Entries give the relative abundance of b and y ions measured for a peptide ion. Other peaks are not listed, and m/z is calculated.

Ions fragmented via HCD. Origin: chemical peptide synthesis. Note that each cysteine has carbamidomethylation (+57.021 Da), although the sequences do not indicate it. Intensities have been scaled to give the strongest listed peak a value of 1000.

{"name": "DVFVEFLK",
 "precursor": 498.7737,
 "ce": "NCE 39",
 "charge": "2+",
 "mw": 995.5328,
 "MZ": [147.11,260.20,536.31,215.10,782.44,635.38,407.27],
 "rel": [1000,834,653,649,631,565,517],
 "label": ["y1","y2","y4","b2","y6","y5","y3"]}

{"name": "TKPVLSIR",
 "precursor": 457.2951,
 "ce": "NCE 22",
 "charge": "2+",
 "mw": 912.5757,
 "MZ": [684.44,230.15,342.72,488.32,375.24,175.12,587.39,406.77,288.20,426.27],
 "rel": [1000,382,266,25,21,20,17,15,4,3],
 "label": ["y6","b2","y6++","y4","y3","y1","y5","y7++","y2","b4"]}

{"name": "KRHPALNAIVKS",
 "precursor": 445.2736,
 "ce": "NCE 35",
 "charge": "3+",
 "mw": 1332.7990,
 "MZ": [444.76,501.30,295.68,234.14,422.26,409.24,106.05,352.22,550.84,333.21,888.52,285.20,590.35,631.38,211.63,456.78,1001.60,517.33,744.46,703.44,260.16,817.48,815.50,316.19,912.55,519.32],
 "rel": [1000,416,289,278,209,208,174,145,101,89,69,62,61,45,41,41,40,38,35,31,24,14,12,8,5,5],
 "label": ["b8++","b9++","b5++","y2","b3","b7++","y1","b6++","b10++","y3","b8","b2","b5","y6","b3++","y9++","b9","y5","y7","b6","b4++","b7","y8","y6++","y9","b4"]}

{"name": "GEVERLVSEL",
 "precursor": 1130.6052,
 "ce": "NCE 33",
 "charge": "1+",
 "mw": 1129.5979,
 "MZ": [944.54,716.43,999.51,571.28,783.44,286.14,684.37,187.07],
 "rel": [1000,726,660,629,260,237,203,129],
 "label": ["y8","y6","b9","b5","b7","b3","b6","b2"]}

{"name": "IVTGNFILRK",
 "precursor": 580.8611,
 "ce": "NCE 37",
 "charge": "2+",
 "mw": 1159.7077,
 "MZ": [948.56,147.11,847.51,213.16,1047.63,474.78,529.38,676.45,790.49,371.23,416.30,632.34,424.26,314.21,303.21],
 "rel": [1000,325,250,200,133,125,115,115,88,71,46,29,26,25,24],
 "label": ["y8","y1","y7","b2","y9","y8++","y4","y5","y6","b4","y3","b6","y7++","b3","y2"]}

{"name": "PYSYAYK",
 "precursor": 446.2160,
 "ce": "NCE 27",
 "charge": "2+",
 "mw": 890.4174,
 "MZ": [794.37,631.31,147.11,261.12,310.18,381.21,544.28,348.16,582.26],
 "rel": [1000,831,489,249,217,99,95,80,72],
 "label": ["y6","y5","y1","b2","y2","y3","y4","b3","b5"]}

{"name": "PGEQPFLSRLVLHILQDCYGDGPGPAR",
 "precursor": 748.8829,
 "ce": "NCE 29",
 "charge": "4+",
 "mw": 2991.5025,
 "MZ": [554.30,726.35,737.91,492.28,648.69,497.28,794.45,889.42,412.18,610.35,1164.47,813.74,529.97,155.08,702.04,851.00,284.12,1292.53,567.67,249.15,175.12,775.40,972.54,1052.55,277.66,400.23,965.82,1049.45,343.21,445.21,1405.62,832.75,612.84,915.03,756.39,646.77,563.31],
 "rel": [1000,992,727,475,463,409,354,346,303,302,294,264,260,250,246,212,207,194,182,171,160,140,133,126,123,120,120,119,115,93,88,85,84,82,80,78,72],
 "label": ["y6","y8","b13++","b13+++","b17+++","y5","b14++","y9","b4","b16+++","y11","b21+++","b14+++","b2","b18+++","b15++","b3","y12","b15+++","y5++","y1","b20+++","b17++","b18++","y6++","y4","y26+++","y10","y3","y9++","y13","b22+++","b11++","b16++","b19+++","y12++","b10++"]}

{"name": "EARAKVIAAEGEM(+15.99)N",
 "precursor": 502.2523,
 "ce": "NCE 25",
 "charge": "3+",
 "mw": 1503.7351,
 "MZ": [613.33,686.85,133.06,548.81,520.30,280.10,384.74,455.78,420.26,328.20,556.32,768.47,839.51,1039.59,201.09,910.55,428.23,737.28,357.19,466.16,409.14,666.24,595.20,1096.61],
 "rel": [1000,454,422,210,195,93,93,79,50,40,39,20,15,14,13,12,9,7,6,6,5,5,5,4],
 "label": ["b12++","b13++","y1","b11++","b10++","y2","b7++","b9++","b8++","b6++","b5","b7","b8","b10","b2","b9","b4","y7","b3","y4","y3","y6","y5","b11"]}

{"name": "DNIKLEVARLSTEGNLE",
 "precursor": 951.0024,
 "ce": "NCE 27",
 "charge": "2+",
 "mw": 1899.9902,
 "MZ": [820.93,230.08,877.48,779.93,1317.66,1089.55,1430.75,343.16,584.34,713.38,735.40,893.49,471.26,763.91,261.14,1018.52,148.06,836.47,561.25],
 "rel": [1000,732,721,549,446,404,383,362,362,325,285,249,242,183,174,146,123,109,97],
 "label": ["b15++","b2","b16++","y14++","y12","y10","y13","b3","b5","b6","b13++","y16++","b4","b14++","y2","y9","y1","y15++","y5"]}

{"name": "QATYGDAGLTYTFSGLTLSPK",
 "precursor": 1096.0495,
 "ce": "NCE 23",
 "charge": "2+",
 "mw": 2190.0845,
 "MZ": [1314.69,1050.58,1213.65,331.20,1484.80,996.50,244.17,877.41,949.54,945.98,545.33,802.47,707.30,636.26,1555.84,978.45,715.43,1427.78,200.10,301.15,1141.52,464.21,764.32,864.45,1670.86,444.28,1389.63,521.24,1242.56,1646.77,1032.02],
 "rel": [1000,690,621,577,530,497,493,451,374,325,321,311,278,266,242,240,235,182,160,157,132,131,120,99,93,89,71,46,43,37,29],
 "label": ["y12","y10","y11","y3","y14","y19++","y2","b9","y9","y18++","y5","y8","b7","b6","y15","b10","y7","y13","b2","b3","b11","b4","b8","y17++","y16","y4","b13","b5","b12","b16","y20++"]}

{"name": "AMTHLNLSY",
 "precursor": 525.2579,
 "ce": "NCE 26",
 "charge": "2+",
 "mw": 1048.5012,
 "MZ": [182.08,781.40,868.43,269.11,668.32,434.72,554.28,847.43,391.20,441.19,203.08,334.66,382.20,978.47,746.38,609.32,304.13],
 "rel": [1000,844,632,605,411,145,132,83,70,63,39,37,36,16,14,9,8],
 "label": ["y1","b7","b8","y2","b6","b8++","b5","y7","b7++","b4","b2","b6++","y3","y8","y6","y5","b3"]}

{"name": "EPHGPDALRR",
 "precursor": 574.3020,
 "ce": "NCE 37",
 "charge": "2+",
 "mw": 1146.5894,
 "MZ": [509.78,461.25,175.12,515.34,784.44,392.72,973.48,364.16,727.42,487.25,921.50,227.10],
 "rel": [1000,922,906,381,319,189,135,130,124,105,60,36],
 "label": ["y9++","y8++","y1","y4","y7","y7++","b9","b3","y6","b9++","y8","b2"]}